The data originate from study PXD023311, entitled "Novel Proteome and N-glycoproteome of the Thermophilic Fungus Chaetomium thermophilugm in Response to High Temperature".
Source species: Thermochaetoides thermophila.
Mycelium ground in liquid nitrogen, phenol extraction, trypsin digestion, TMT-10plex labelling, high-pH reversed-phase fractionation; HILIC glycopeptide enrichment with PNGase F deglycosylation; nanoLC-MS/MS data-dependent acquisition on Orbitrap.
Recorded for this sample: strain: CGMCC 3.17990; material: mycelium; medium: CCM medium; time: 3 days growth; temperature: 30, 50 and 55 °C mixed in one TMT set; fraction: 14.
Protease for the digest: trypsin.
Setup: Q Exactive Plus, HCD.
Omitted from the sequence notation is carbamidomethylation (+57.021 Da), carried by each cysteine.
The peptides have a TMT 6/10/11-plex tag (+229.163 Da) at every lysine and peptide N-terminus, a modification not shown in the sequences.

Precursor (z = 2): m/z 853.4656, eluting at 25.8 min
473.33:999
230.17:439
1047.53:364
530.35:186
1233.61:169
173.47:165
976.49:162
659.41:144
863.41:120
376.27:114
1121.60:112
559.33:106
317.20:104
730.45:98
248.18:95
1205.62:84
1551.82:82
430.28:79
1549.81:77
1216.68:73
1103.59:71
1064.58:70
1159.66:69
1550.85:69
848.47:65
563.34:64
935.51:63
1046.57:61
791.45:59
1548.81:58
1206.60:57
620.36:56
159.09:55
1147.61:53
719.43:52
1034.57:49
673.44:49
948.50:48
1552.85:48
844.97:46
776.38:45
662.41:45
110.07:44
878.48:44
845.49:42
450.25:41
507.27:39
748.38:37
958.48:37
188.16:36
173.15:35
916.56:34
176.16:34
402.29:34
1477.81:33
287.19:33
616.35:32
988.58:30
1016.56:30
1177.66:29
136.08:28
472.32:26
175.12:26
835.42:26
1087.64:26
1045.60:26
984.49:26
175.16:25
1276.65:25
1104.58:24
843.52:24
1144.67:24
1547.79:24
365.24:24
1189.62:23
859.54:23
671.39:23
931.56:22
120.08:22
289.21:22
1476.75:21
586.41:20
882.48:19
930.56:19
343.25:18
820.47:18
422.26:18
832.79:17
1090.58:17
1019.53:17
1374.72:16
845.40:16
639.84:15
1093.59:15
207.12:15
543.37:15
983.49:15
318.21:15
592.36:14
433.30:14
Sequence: SLEGCSLAWPK (high)
Elemental formula: C71[13C]8H126N16[15N]2O21S; Matched intensity: 54%; Backbone bonds with an ion: 10 of 10; Protein: General negative regulator of transcription subunit 4 (CTHT_0043390, G0S8U0); Protein positions: 381-391; Residues whose order the peaks leave open: none
Ions assigned: 159.09 (imm. W) | 230.17 (intact tag) | 289.21 (a1) | 317.20 (b1) | 376.27 (y1) | 402.29 (a2) | 430.28 (b2) | 473.33 (y2) | 559.33 (b3) | 616.35 (b4) | 659.41 (y3) | 730.45 (y4) | 748.38 (a5) | 776.38 (b5) | 835.42 (a6) | 843.52 (y5) | 845.40 (b6-H2O) | 863.41 (b6) | 930.56 (y6) | 948.50 (a7) | 958.48 (b7-H2O) | 976.49 (b7) | 1019.53 (a8) | 1047.53 (b8) | 1090.58 (y7) | 1147.61 (y8) | 1205.62 (a9) | 1233.61 (b9) | 1276.65 (y9)